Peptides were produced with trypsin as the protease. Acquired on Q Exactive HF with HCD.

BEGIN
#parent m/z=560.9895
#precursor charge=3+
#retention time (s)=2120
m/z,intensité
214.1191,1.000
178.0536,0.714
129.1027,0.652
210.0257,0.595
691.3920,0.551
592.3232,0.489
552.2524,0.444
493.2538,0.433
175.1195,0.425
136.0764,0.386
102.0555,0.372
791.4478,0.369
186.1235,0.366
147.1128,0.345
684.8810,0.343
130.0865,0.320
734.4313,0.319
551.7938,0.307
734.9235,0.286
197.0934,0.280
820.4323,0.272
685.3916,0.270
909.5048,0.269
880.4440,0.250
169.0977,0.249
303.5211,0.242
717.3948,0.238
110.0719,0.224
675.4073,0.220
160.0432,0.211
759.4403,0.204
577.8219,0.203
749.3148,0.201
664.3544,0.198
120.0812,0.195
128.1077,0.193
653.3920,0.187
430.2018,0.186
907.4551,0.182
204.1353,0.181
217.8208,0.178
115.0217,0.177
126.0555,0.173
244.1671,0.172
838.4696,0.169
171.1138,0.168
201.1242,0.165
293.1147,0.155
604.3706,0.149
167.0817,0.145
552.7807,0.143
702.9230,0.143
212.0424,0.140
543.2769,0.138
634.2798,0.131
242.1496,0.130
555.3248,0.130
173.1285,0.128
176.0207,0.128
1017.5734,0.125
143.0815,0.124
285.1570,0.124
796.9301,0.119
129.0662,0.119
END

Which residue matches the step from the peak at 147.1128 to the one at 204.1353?
Delta = 57.0225; match: glycine (G) (residue mass 57.0215).

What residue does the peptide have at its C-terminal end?
That is lysine (K).

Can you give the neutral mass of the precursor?
That works out to 1679.947 Da: (m/z − 1.00728) × 3.

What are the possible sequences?
VNVTIHTAKPGM[+15.9949]VIGK (almost certain, 98%)

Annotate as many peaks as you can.
mz,ion
110.0719,H immonium
129.1027,y1-H2O
130.0865,y1-NH3
147.1128,y1
186.1235,a2
197.0934,b2-NH3
204.1353,y2
214.1191,b2
577.8219,y11²⁺
684.8810,y13²⁺
717.3948,y7
734.4313,y14²⁺
759.4403,y15-CH4SO²⁺
791.4478,y15²⁺
1017.5734,y10